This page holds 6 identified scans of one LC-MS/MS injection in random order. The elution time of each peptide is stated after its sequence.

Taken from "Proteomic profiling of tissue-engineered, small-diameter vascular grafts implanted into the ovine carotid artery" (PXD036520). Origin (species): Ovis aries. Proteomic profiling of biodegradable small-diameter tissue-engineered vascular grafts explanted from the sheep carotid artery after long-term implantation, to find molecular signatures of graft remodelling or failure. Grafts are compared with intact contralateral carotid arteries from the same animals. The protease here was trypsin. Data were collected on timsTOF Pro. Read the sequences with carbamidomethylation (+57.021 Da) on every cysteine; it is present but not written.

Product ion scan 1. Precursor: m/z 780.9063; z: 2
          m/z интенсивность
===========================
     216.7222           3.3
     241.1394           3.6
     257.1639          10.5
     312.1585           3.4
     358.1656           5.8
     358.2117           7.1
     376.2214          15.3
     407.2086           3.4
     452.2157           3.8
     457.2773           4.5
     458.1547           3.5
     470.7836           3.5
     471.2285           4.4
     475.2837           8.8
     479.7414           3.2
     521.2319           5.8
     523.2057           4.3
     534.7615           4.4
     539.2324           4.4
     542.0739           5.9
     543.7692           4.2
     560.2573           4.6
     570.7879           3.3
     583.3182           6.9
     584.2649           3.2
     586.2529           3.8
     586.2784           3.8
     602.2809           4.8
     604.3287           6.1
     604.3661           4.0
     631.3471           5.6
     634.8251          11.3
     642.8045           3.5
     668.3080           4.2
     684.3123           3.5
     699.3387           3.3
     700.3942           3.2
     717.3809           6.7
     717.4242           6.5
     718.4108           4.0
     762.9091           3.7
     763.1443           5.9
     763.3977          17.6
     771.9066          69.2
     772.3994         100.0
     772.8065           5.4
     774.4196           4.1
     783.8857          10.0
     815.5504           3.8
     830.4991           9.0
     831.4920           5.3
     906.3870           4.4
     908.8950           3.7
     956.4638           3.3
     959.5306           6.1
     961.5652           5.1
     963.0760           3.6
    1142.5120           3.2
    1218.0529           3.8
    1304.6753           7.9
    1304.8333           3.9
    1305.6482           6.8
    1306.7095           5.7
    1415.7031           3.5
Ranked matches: {"QKTEDELLEVTQK": 0.99}
Peak annotations:
257.1639  b2
358.1656  int(DEL)
358.2117  b3
376.2214  y3
457.2773  y4-18
475.2837  y4
534.7615  b9-18^2
543.7692  b9^2
584.2649  b5-18
602.2809  b5
604.3287  y5
634.8251  b11-18^2
699.3387  b12-17^2
700.3942  y6-17
717.4242  y6
771.9066  parent-18^2
772.3994  parent-17^2
830.4991  y7
959.5306  y8
1304.6753  y11
1415.7031  y12-17
RT: 20.3 min

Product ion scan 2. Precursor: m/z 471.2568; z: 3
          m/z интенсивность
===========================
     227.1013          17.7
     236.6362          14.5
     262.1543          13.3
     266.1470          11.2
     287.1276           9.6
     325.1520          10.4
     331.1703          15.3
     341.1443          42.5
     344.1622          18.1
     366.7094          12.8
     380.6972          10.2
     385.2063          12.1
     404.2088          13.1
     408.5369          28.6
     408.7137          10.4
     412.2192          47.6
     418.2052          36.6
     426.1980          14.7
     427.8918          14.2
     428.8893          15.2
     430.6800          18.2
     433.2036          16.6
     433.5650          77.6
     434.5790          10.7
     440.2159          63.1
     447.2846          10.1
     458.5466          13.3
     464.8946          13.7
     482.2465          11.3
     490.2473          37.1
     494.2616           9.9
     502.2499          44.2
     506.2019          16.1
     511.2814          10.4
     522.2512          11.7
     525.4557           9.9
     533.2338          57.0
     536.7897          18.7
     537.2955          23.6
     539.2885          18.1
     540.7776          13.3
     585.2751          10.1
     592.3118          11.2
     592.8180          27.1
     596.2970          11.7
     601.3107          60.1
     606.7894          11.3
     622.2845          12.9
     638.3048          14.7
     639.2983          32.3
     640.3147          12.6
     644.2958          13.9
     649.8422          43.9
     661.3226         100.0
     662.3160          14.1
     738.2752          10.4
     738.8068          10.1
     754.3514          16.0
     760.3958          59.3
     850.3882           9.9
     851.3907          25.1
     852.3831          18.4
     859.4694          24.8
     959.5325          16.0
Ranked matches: {"LPENVVVKDQDR": 0.99}
Peak annotations:
331.1703  y5^2
341.1443  int(PEN)
380.6972  y6^2
418.2052  y3
433.5650  y11^3
440.2159  int(PENV)
533.2338  y4
536.7897  y9^2
537.2955  y9^2 M+1
592.3118  y10-18^2
601.3107  y10^2
644.2958  y5-17
649.8422  y11^2
661.3226  y5
760.3958  y6
859.4694  y7
RT: 13.9 min

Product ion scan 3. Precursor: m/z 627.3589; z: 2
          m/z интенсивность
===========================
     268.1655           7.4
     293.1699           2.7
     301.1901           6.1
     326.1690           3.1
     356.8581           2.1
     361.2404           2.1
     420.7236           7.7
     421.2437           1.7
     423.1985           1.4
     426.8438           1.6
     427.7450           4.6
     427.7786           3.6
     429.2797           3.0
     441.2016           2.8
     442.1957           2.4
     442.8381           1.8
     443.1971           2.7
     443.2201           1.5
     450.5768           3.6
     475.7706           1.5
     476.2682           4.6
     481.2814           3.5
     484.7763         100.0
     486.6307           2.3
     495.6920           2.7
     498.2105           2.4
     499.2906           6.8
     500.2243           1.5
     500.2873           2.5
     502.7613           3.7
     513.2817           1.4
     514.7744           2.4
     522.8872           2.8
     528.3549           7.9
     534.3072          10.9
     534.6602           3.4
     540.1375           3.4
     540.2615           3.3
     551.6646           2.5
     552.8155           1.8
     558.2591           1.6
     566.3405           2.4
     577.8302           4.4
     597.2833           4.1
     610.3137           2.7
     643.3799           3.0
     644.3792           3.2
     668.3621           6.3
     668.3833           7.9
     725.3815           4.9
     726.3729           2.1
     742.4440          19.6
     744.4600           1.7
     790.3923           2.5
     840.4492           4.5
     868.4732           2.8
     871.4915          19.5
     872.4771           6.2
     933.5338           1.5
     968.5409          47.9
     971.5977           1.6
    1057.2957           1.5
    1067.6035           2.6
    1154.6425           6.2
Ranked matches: {"VSVPEVDVKGPK": 0.99}
Peak annotations:
268.1655  b3-18
301.1901  y3
429.2797  y4
441.2016  int(PEVD)
475.7706  y9-18^2
476.2682  y9-17^2
484.7763  y9^2
528.3549  y5
534.3072  y10^2
577.8302  y11^2
643.3799  y6
668.3621  int(PEVDVK)
726.3729  b7
742.4440  y7
871.4915  y8
968.5409  y9
1067.6035  y10
1154.6425  y11
RT: 19.8 min

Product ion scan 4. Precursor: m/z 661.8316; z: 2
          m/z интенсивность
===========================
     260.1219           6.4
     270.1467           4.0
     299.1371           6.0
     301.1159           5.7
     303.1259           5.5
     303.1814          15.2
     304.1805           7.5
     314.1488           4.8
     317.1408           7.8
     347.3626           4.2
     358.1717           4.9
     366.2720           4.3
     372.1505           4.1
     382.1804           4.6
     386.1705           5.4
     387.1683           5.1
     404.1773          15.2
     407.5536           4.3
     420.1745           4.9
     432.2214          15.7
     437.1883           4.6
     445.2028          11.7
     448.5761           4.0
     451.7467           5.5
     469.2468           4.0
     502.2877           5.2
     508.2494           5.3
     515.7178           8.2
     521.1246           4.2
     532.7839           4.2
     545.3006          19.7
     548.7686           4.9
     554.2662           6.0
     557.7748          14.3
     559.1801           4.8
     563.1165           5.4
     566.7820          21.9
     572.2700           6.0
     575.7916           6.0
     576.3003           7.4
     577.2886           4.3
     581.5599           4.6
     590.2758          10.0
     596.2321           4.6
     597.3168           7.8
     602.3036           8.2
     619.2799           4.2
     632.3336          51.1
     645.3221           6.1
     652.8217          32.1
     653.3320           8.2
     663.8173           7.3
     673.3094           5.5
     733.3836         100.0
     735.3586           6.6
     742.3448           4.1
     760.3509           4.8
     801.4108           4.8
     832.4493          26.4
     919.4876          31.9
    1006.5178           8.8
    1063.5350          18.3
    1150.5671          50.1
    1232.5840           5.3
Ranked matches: {"TASGSSVTSLEGAR": 0.99}
Peak annotations:
260.1219  b3
299.1371  b4-18
303.1814  y3
317.1408  b4
386.1705  b5-18
404.1773  b5
432.2214  y4
545.3006  y5
566.7820  y12-18^2
572.2700  b7-18
575.7916  y12^2
590.2758  b7
602.3036  y13-18^2
632.3336  y6
652.8217  parent-18^2
673.3094  b8-18
733.3836  y7
760.3509  b9-18
832.4493  y8
919.4876  y9
1006.5178  y10
1063.5350  y11
1150.5671  y12
RT: 14.0 min

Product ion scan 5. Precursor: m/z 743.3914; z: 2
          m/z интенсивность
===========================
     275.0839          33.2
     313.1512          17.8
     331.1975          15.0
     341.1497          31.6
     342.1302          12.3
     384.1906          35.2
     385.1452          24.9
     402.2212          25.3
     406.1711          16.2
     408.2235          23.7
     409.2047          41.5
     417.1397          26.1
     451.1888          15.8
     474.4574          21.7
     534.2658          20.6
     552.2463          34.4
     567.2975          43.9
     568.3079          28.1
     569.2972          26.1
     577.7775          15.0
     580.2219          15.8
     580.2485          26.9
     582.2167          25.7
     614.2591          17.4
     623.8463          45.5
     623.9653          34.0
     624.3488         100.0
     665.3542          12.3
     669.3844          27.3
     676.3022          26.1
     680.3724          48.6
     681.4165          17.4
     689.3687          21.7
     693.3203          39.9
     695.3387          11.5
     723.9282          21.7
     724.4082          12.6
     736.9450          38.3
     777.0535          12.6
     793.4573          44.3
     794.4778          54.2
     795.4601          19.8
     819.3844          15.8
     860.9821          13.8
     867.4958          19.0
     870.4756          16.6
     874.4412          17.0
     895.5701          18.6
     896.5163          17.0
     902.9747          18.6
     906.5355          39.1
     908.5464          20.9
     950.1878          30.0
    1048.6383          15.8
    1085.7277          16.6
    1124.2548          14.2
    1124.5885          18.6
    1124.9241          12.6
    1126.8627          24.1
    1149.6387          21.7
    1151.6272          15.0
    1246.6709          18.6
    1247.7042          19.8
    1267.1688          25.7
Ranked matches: {"(-17.03)-QQPNEILIFWSK": 0.99}
Peak annotations:
402.2212  y3-18
451.1888  b4
534.2658  int(IFWS)
567.2975  y4
623.8463  y10^2
676.3022  b6-17
680.3724  y5
693.3203  b6
793.4573  y6
906.5355  y7
1149.6387  y9
1246.6709  y10
RT: 51.6 min

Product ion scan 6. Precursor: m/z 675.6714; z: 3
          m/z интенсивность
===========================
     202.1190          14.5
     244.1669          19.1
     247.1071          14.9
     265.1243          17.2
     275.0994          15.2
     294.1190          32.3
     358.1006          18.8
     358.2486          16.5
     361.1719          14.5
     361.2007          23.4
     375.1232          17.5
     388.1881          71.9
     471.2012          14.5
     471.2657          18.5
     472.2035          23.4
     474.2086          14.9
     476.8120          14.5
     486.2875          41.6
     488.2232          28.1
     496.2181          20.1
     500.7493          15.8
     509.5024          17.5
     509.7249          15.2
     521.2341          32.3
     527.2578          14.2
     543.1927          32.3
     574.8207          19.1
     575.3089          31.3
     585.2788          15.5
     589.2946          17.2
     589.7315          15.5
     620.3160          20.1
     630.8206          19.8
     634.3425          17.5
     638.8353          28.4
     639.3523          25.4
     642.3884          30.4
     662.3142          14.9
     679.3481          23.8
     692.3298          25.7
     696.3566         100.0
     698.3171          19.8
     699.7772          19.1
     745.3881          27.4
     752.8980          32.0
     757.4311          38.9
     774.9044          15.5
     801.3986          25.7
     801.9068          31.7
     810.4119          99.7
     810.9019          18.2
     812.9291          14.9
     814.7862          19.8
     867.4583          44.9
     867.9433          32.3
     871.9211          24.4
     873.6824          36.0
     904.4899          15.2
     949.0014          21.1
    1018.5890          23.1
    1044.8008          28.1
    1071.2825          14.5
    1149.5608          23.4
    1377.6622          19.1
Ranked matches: {"EYLDIDQMIFDRELPK": 0.99}
Peak annotations:
244.1669  y2
275.0994  b2-18
388.1881  b3-18
472.2035  int(DIDQ)
486.2875  y4
488.2232  int(IDQM)
521.2341  b4
574.8207  y9^2
638.8353  y10^2
642.3884  y5
696.3566  y11^2
752.8980  y12^2
757.4311  y6
801.3986  y13-18^2
801.9068  y13-17^2
810.4119  y13^2
904.4899  y7
RT: 46.3 min